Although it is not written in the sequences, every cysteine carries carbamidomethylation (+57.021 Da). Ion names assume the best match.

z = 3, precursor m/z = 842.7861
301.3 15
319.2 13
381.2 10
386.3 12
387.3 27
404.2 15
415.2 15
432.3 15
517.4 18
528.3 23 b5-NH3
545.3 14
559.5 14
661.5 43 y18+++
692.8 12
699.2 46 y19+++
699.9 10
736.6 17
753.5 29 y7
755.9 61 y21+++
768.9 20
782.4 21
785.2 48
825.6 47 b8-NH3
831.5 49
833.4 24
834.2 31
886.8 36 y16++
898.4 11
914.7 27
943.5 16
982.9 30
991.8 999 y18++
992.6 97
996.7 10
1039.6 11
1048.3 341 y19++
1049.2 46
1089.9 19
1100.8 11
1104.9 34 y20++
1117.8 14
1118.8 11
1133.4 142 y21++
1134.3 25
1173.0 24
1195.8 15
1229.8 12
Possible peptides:
1) FNGIIPISQLSTHHIDSPSEVVK[Label:13C(6)15N(2)], probability 90%
Mods: a heavy SILAC label on K23; Chemical formula: C107[13C]6H180N28[15N]2O35; Theoretical neutral mass: 2525.3369 Da; Precursor mass error: -0.2 ppm; Share of listed intensity explained: 70%; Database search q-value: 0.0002; Order not shown by the fragments: F1-N2, P6-I7, S8-D16, S17-K23

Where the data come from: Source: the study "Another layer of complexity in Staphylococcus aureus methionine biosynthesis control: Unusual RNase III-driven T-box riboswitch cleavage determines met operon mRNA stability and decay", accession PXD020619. Taxonomy: Staphylococcus aureus subsp. aureus str. Newman. Sample conditions: strain: Newman; material: cells; medium: chemically defined medium without methionine; treatment: methionine addition after methionine deprivation; dose: 10 mM methionine. enzyme=trypsin. Expect fragment mass errors of up to 0.5 m/z.